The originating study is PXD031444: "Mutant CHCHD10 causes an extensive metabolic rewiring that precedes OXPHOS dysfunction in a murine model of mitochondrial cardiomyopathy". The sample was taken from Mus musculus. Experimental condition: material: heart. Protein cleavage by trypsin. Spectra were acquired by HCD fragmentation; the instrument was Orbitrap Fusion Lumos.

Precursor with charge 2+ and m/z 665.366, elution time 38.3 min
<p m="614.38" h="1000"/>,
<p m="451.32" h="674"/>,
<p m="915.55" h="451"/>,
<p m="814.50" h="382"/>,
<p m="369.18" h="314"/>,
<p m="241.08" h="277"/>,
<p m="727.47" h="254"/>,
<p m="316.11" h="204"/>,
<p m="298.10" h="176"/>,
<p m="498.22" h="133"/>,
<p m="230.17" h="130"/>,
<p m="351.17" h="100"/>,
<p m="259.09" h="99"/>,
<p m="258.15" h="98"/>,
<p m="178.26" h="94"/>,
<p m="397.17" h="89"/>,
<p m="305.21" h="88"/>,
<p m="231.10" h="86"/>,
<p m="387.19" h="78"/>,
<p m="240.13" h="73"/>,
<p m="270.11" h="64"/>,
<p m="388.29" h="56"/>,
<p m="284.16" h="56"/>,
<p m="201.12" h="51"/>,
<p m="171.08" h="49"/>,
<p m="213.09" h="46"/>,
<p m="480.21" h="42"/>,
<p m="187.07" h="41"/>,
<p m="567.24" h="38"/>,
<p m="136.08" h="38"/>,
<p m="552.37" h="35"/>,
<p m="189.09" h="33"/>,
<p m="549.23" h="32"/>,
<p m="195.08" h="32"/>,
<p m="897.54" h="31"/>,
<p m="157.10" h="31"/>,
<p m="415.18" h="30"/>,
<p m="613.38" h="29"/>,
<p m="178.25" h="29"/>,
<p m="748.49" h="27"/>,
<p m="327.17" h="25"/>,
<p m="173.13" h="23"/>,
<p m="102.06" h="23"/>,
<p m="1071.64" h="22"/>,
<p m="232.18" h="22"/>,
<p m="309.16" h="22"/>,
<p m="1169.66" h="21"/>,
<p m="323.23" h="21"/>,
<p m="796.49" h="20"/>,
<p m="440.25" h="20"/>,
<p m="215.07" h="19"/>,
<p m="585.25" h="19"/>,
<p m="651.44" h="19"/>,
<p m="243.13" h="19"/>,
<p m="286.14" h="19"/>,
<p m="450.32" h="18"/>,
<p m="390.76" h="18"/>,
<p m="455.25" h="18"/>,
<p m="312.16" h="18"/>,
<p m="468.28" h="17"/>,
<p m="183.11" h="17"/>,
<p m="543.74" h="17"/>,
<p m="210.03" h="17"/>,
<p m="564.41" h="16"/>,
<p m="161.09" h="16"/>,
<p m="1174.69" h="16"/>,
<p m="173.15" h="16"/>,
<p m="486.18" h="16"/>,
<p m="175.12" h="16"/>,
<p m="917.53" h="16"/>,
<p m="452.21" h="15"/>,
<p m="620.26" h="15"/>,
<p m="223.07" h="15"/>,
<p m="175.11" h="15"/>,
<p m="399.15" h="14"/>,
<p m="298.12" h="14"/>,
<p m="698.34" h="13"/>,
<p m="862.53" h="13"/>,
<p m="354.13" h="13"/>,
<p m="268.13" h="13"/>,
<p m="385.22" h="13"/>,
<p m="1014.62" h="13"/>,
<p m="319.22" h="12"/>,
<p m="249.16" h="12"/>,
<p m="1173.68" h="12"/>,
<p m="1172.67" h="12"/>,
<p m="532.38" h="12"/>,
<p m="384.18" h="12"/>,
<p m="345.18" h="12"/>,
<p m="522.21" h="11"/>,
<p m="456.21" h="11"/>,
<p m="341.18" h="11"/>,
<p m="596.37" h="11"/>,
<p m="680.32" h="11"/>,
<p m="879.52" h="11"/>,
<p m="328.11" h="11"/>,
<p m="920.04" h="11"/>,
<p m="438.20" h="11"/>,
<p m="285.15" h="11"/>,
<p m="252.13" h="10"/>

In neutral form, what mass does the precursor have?
Using (m/z − 1.00728) × 2, the mass is 1328.717 Da.

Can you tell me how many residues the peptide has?
It has 9 residues.

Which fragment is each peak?
451.32 -> y1 +K(tmtpro); 614.38 -> y2 +Y; 727.47 -> y3 +L; 814.50 -> y4 +S; 915.55 -> y5 +T; 1014.62 -> y6 +V; 1071.64 -> y7 +G; 259.09 -> b2 +EE; 316.11 -> b3 +G; 415.18 -> b4 +V; 596.37 -> y2-H2O; 796.49 -> y4-H2O; 897.54 -> y5-H2O; 241.08 -> b2-H2O; 298.10 -> b3-H2O; 397.17 -> b4-H2O; 498.22 -> b5-H2O; 585.25 -> b6-H2O; 698.34 -> b7-H2O; 102.06 -> a1; 231.10 -> a2; 387.19 -> a4; 157.10 -> internal GV; 161.09 -> internal TS-CO; 171.08 -> internal TS-H2O; 173.13 -> internal VT-CO; 183.11 -> internal VT-H2O; 187.07 -> internal EG; 189.09 -> internal TS; 201.12 -> internal VT; 240.13 -> internal GVT-H2O; 258.15 -> internal GVT; 268.13 -> internal EGV-H2O; 286.14 -> internal EGV; 345.18 -> internal GVTS; 136.08 -> imm Y; 305.21 -> tag ion

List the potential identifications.
EEGVTSLYK(tmtpro)
Confidence in the match: 0.99

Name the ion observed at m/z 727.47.
The ion at m/z 727.47 is y3, corresponding to the last 3 residues (LYK), charge 1+.

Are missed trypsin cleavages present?
Missed sites: 0.